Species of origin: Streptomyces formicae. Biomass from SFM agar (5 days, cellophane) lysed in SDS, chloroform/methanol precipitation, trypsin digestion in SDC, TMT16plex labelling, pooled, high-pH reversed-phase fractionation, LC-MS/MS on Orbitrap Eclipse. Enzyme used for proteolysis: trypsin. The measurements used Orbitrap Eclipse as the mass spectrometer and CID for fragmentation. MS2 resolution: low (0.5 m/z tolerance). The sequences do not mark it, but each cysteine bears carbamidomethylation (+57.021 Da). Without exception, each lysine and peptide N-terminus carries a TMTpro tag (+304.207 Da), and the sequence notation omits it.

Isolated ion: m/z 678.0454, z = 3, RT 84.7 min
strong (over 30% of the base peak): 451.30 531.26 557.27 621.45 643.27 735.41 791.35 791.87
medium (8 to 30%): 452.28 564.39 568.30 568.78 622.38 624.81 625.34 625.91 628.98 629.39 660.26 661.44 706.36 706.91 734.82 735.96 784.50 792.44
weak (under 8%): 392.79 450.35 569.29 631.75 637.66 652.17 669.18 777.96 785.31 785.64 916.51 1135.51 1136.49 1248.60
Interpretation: CWINQEIYGIK (prob. 0.99)
PTMs: only the fixed ones
Molecular formula: C81[13C]14H148N18[15N]4O24S
Calculated mass: 2031.1109 Da
Mass error: +1.7 ppm
Bonds covered: 5 of 10
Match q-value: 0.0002
From protein: phosphoserine phosphatase (KY5_1404c, A0A291Q491)
Matched peaks:
m/z 451.30: y1
m/z 791.87: b10^2
m/z 621.45: y3
m/z 734.82: b9^2
m/z 624.81: b7^2
m/z 568.30: b6^2
m/z 452.28: y1 13C
m/z 784.50: y4
m/z 564.39: y2
m/z 622.38: y3 13C
m/z 706.36: b8^2
m/z 785.31: y4 13C
m/z 1248.60: b7
m/z 1135.51: b6
m/z 392.79: y4^2